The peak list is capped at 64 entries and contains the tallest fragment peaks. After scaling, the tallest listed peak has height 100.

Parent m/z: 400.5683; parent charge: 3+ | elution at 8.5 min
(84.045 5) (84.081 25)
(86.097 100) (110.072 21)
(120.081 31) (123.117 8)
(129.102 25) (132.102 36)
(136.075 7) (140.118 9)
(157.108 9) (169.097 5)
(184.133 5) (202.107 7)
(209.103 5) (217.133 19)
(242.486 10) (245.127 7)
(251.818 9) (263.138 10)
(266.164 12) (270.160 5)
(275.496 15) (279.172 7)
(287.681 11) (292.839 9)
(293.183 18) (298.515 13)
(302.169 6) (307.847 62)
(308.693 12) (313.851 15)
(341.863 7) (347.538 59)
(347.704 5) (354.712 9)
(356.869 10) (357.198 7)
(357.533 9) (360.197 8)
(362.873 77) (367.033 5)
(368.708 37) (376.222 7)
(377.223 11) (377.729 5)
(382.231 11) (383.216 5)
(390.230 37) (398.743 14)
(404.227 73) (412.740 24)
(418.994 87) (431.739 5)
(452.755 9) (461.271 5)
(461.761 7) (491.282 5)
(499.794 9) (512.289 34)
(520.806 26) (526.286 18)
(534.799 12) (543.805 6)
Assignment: RRFRHAPFL
Probability correct: 99%
PTMs: none; Formula: C56H86N20O10; Monoisotopic mass: 1198.6836 Da; Mass error: -0.4 ppm; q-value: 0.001; Protein's organism: Homo sapiens; Order not fixed by the main ion series: F3-R4
Peak annotations:
- 86.097: immonium L/I
- 110.072: immonium H
- 120.081: immonium F
- 132.102: y1+
- 157.108: b2++
- 279.172: y2+
- 308.693: b4++
- 368.708: b5-NH3++
- 376.222: y3+
- 377.223: b5++
- 404.227: b6-NH3++
- 412.740: b6++
- 452.755: b7-NH3++
- 461.271: b7++
- 526.286: b8-NH3++
- 534.799: b8++

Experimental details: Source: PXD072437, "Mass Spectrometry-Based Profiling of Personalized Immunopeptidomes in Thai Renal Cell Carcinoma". The sample analysed here came from Homo sapiens. The sample: material: kidney tumour tissue; clinical group: renal cell carcinoma; extract: HLA class I immunopeptides (W6/32 immunoprecipitation); fraction: 3. Prep note: protease digestion skipped. Spectrometer: Q Exactive HF.